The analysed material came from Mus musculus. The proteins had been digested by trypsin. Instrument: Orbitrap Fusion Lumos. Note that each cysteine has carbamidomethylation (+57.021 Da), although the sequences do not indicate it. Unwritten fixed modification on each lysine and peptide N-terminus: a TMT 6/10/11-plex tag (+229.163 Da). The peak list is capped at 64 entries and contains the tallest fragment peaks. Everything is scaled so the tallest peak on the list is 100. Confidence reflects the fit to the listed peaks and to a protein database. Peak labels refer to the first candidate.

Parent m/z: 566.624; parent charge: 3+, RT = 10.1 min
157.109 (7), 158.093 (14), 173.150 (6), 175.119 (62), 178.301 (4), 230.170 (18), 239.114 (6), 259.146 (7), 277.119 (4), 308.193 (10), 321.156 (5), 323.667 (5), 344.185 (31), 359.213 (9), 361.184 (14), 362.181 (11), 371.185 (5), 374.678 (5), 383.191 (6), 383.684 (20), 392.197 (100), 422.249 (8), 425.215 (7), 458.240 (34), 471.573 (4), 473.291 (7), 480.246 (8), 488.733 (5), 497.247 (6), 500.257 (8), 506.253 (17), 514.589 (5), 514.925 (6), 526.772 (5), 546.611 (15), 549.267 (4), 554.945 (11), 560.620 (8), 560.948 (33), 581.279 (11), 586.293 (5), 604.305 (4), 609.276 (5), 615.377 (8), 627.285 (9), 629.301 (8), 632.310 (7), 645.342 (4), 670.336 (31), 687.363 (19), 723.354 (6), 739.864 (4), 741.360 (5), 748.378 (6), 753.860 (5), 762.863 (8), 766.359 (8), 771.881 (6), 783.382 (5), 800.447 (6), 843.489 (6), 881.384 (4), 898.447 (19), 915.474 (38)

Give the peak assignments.
157.11 [y1-18]; 158.09 [y1-17]; 175.12 [y1]; 230.17 [whole tag]; 259.15 [y4^2+]; 323.67 [y5^2+]; 344.19 [b4^2+]; 359.21 [b1]; 361.18 [y3]; 383.19 [y6-18^2+]; 383.68 [y6-17^2+]; 392.20 [y6^2+]; 458.24 [b6^2+]; 497.25 [y8-18^2+]; 500.26 [y4-17]; 506.25 [y8^2+]; 526.77 [b7^2+]; 560.62 [prec-18^3+]; 560.95 [prec-17^3+]; 629.30 [y5-17]; 687.36 [b4]; 753.86 [b11-17^2+]; 766.36 [y6-17]; 783.38 [y6]; 800.45 [b5]; 881.38 [y7-17]; 898.45 [b6-17]; 915.47 [b6]

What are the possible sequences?
ERGDIN[+0.9840]HERGER
Certainty: firm, 99%

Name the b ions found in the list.
b1, b4, b5, b6 and b7.